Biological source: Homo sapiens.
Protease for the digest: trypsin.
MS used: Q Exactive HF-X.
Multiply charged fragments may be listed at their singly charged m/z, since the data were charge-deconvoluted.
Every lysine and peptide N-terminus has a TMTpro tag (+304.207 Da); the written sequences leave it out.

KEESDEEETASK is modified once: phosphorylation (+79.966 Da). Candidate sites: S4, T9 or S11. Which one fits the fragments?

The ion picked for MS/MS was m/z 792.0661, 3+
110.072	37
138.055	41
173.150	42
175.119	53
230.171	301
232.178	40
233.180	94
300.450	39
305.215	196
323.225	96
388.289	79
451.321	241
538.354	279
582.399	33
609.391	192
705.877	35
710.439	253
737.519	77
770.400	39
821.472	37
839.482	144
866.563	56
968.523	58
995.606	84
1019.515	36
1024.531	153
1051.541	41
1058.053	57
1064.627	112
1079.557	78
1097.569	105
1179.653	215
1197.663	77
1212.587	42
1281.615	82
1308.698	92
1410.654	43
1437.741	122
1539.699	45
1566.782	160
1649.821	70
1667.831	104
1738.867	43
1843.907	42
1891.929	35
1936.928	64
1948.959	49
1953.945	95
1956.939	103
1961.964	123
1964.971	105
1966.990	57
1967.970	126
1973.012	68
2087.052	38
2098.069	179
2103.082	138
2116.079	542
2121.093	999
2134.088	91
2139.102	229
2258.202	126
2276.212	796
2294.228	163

Evidence: y4 at 710.439, y5 at 839.482 and y7 at 1097.569. Fits S4. Does not fit T9. Checked against y2 at 538.354, y3 at 609.391 and y4 at 710.439: S4 fits, no fit for S11. S4 carries the modification: KEES(+79.97)DEEETASK.

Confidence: high
Labelled peaks:
305.215	whole tag
451.321	y1
538.354	y2
609.391	y3
710.439	y4
737.519	b1
821.472	y5-18
839.482	y5
866.563	b2
968.523	y6
995.606	b3
1064.627	b4-98
1079.557	y7-18
1097.569	y7
1179.653	b5-98
1212.587	y8
1281.615	y9-98
1308.698	b6-98
1410.654	y10-98
1437.741	b7-98
1539.699	y11-98
1566.782	b8-98
1667.831	b9-98
1738.867	b10-98